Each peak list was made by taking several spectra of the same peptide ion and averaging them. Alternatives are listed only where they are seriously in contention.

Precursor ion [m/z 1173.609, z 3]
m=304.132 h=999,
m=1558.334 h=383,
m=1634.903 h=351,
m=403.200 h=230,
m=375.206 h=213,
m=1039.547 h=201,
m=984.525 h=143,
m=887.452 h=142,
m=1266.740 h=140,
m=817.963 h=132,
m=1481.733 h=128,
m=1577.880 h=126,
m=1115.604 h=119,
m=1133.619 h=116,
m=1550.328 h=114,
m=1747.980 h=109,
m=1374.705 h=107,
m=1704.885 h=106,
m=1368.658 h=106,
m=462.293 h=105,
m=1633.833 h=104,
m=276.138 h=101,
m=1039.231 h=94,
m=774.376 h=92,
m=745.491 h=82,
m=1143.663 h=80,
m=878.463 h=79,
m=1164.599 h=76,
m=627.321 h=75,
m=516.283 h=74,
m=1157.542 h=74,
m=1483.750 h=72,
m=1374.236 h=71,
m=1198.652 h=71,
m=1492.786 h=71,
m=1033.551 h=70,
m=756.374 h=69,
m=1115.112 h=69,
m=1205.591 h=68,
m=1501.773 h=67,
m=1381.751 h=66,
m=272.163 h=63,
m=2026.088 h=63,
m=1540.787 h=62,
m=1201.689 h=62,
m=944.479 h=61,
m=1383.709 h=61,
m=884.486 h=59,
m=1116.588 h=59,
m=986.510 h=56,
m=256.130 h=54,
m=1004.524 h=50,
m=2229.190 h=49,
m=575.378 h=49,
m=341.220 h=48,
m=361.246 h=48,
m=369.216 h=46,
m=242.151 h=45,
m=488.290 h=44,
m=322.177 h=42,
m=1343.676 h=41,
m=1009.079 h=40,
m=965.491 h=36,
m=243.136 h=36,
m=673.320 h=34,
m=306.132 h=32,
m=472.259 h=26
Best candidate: GM(ox)VVPGTLFEELGFN(deam)YIGPVDGHDVLGLITTLK
Assignment confidence: probable, 90%
Runners-up: n/a
Mods: oxidation on M2 and deamidation on N15 | Formula: C162H252N36O49S | Monoisotopic mass: 3517.8055 Da | Intensity explained: 53% | Bond coverage: 15 of 32 | Protein match: 1-deoxy-D-xylulose-5-phosphate synthase (dxs, P77488) | Protein positions: 235-267 | Taxon: Escherichia coli | Residues whose order the peaks leave open: G1-V3, P5-G6, T7-L8, F9-L12, G13-F14, N15-Y16, P19-V20, G22-L26, G27-L28, T31-K33
Peak identities:
243.136 EL internal
256.130 PGT internal
272.163 GTL internal
276.138 a3
304.132 b3
361.246 y3
369.216 PGTL internal
375.206 a4
403.200 b4
462.293 y4
516.283 PGTLF internal
575.378 y5
745.491 y7
817.963 y16++
1004.524 y19-H2O++
1115.604 y21++
1266.740 y12
1374.705 y25++
1381.751 y13
1481.733 y27++
1501.773 y28-NH3++
1550.328 y29-NH3++
1577.880 y15
1634.903 y16
1747.980 y17
2026.088 y19

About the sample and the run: This sample is of Escherichia coli origin. MS/MS fragmentation: HCD.